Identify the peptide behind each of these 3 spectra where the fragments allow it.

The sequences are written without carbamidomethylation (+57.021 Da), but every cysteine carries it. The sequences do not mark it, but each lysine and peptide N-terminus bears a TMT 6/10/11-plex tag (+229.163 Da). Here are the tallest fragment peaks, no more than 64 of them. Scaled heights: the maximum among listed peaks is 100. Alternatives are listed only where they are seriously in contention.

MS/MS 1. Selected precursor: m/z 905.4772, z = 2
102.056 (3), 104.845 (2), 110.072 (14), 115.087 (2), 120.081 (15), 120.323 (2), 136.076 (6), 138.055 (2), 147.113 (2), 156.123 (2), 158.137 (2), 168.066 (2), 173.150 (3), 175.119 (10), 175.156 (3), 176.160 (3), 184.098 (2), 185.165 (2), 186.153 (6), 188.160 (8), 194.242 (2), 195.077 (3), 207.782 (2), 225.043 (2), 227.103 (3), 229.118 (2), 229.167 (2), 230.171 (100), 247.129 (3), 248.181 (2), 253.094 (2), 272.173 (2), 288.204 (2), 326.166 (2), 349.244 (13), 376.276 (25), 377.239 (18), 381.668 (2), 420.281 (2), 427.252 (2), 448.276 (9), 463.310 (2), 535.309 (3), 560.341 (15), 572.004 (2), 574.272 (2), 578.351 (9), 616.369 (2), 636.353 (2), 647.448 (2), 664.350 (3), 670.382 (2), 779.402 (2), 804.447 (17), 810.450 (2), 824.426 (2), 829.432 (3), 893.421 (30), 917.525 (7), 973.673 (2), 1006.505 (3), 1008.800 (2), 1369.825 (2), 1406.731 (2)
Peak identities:
ion	m/z
whole tag	230.17
b6	893.42
y1	376.28
b1	377.24
y4	804.45
imm. F	120.08
y2-18	560.34
a1	349.24
y2	578.35
b2	448.28
y5	917.53
b3	535.31
b7	1006.51
imm. E	102.06
b4	664.35
a4	636.35
a2	420.28
Best hit: FASENDLPEW[Oxidation]K
Confidence: favoured

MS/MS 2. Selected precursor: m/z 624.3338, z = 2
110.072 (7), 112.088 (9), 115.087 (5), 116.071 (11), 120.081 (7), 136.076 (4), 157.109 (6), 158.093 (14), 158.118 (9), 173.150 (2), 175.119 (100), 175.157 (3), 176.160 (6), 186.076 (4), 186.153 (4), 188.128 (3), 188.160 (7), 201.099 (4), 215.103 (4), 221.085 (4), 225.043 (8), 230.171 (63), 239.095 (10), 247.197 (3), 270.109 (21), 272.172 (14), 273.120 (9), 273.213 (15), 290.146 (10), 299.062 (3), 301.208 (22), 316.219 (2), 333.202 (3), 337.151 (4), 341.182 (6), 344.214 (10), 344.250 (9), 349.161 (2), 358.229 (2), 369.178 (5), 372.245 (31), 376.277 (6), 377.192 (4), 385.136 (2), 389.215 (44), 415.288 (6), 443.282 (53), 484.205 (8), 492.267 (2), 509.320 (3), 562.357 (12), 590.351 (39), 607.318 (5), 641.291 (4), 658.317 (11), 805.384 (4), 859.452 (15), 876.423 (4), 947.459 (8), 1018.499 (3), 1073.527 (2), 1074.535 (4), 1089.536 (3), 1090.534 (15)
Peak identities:
ion	m/z
y1	175.12
whole tag	230.17
b3	443.28
y3	389.22
b4	590.35
b2	372.25
b1	301.21
PGD internal	270.11
b7	859.45
a1	273.21
y1-17	158.09
a4	562.36
y6	658.32
y2	290.15
imm. R-17	112.09
a2	344.25
y2-17	273.12
y9	947.46
PGDVD internal	484.21
imm. F	120.08
y1-18	157.11
a3	415.29
PGDV internal	369.18
y7	805.38
y8	876.42
DV internal	215.10
y6-17	641.29
Best hit: AAAFPGDVDR
Confidence: secure

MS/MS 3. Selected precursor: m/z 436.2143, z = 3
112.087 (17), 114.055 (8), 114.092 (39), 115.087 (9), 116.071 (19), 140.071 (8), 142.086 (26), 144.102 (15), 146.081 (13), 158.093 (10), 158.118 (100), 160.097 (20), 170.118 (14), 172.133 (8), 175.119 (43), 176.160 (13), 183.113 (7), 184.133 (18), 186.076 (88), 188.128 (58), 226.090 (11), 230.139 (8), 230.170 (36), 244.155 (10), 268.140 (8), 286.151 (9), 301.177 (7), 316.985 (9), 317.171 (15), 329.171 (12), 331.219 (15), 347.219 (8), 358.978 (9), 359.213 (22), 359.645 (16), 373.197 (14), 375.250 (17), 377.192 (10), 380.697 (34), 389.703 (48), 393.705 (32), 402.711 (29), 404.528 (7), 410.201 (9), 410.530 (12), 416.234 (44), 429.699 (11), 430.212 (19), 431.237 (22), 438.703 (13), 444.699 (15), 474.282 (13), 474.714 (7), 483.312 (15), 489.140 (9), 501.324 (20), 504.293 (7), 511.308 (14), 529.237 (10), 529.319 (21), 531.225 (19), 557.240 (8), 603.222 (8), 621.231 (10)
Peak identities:
ion	m/z
b2	416.23
y1	175.12
whole tag	230.17
b1	359.21
y3	431.24
b3	529.32
a3	501.32
parent-18^3	430.21
imm. R-17	112.09
a1	331.22
b3-18	511.31
y1-17	158.09
y2-17	286.15
y8^2	474.71
Best hit: EGIPPDQQR and a calcium ion in place of two protons (+37.947 Da), position not fixed by the fragments
Confidence: probable

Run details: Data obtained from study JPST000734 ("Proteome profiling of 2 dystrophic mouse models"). Species sampled: Mus musculus. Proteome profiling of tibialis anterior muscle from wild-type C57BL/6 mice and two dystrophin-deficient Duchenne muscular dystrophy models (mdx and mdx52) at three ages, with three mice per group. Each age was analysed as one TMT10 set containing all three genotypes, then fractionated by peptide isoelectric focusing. Experimental condition: strain: C57BL/6 background; material: tibialis anterior muscle; health: mixed: healthy and Duchenne muscular dystrophy models; multiplexed genotypes: wild type, mdx, mdx52 (3 mice each); fraction: IEF fraction 29. Protein cleavage by trypsin. Run on Q Exactive, fragmented with HCD.